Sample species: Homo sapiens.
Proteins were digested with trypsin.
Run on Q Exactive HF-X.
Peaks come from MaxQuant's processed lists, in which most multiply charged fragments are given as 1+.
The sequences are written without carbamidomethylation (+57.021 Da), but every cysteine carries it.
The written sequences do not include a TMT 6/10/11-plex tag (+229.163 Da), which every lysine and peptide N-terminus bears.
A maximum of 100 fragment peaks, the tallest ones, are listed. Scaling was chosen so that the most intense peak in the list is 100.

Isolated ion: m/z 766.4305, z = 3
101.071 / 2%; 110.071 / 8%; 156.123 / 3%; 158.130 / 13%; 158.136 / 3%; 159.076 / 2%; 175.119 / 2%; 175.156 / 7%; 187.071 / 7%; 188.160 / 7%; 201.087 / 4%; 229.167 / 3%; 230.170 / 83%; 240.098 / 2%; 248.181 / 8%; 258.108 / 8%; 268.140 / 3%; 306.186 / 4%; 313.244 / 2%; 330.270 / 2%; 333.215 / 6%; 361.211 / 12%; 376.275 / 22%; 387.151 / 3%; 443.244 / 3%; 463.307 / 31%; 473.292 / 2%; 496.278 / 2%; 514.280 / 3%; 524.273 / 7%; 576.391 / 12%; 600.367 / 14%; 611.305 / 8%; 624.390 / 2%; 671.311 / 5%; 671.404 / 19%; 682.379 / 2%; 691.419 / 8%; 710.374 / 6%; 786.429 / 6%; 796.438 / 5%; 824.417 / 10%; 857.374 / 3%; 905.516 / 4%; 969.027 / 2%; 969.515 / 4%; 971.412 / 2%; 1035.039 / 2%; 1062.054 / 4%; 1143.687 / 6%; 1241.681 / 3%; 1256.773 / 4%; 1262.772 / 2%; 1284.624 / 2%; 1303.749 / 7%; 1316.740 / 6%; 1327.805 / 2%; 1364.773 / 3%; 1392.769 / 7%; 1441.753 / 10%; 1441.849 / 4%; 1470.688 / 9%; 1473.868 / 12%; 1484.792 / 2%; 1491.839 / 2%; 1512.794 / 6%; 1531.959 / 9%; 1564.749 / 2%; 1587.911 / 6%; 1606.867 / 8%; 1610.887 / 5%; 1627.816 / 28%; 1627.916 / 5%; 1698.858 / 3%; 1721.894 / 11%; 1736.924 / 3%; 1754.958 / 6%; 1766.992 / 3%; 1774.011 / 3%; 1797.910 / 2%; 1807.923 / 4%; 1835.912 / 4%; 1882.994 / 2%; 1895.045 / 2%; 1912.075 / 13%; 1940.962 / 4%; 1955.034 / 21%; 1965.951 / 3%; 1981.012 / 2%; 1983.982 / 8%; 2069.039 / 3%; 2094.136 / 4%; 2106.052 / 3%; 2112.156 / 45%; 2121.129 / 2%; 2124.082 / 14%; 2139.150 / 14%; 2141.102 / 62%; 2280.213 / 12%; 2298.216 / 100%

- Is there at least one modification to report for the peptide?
  No, none to report.

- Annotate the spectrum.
  376.275 y1 | 463.307 y2 | 576.391 y3 | 691.419 y4 | 905.516 y6 | 1262.772 y7 | 1473.868 y9 | 1587.911 y10 | 1774.011 y12 | 361.211 b1 | 524.273 b2 | 611.305 b3 | 710.374 b4 | 824.417 b5 | 1392.769 b8 | 1491.839 b9 | 1606.867 b10 | 1721.894 b11 | 333.215 a1 | 496.278 a2 | 682.379 a4 | 1364.773 a8 | 230.170 cleaved tag

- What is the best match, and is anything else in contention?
  1. MYSVNPNKVDDLSK	99%

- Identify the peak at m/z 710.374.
  m/z 710.374 represents b4, namely the first 4 residues (MYSV), charge 1+.